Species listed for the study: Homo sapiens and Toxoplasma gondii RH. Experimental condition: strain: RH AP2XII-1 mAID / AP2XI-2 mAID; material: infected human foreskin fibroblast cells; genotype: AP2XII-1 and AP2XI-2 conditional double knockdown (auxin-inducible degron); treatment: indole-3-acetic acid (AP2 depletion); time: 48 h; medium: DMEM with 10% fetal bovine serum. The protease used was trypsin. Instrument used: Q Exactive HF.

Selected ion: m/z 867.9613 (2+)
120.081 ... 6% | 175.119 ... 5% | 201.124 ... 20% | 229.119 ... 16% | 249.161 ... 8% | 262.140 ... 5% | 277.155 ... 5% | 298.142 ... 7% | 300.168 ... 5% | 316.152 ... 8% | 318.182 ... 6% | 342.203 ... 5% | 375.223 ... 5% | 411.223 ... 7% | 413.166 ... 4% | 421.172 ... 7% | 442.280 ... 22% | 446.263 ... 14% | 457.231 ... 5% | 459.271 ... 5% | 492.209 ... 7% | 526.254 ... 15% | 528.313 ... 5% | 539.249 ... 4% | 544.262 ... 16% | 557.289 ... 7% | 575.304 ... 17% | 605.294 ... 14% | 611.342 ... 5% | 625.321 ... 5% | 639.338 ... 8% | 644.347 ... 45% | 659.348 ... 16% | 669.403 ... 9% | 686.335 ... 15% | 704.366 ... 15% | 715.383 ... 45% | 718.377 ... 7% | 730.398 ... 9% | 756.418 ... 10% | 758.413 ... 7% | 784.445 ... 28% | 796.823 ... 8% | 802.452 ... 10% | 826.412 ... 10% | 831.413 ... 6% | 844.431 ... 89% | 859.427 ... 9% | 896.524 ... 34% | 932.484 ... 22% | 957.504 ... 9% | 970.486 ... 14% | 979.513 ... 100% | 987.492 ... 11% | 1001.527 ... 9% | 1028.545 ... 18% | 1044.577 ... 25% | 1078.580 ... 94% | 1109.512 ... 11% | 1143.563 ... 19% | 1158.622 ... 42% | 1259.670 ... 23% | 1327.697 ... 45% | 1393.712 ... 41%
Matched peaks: y2 +DK at 262.140 | y3 +I at 375.223 | y4 +A at 446.263 | y5 +E at 575.304 | y8 +LYQ at 979.513 | y9 +V at 1078.580 | y12 +DSL at 1393.712 | b2 +DI at 229.119 | b3 +I at 342.203 | b4 +D at 457.231 | b5 +S at 544.262 | b7 +LV at 756.418 | y5-H2O at 557.289 | y6-NH3 at 686.335 | b5-H2O at 526.254 | b6-H2O at 639.338 | a2 at 201.124 | int. IDS-H2O at 298.142 | int. IDS at 316.152 | int. YQE at 421.172 | int. YQEA at 492.209
Possible peptides:
1. DIIDSLVLYQEAIDK (confidence 99%)
Formula: C78H127N17O27
Precursor mass error: -0.4 ppm
Cleavages seen: 10 of 14
Measured neutral mass: 1733.908 Da
Order not shown by the fragments: D1-I2, L8-Q10, D14-K15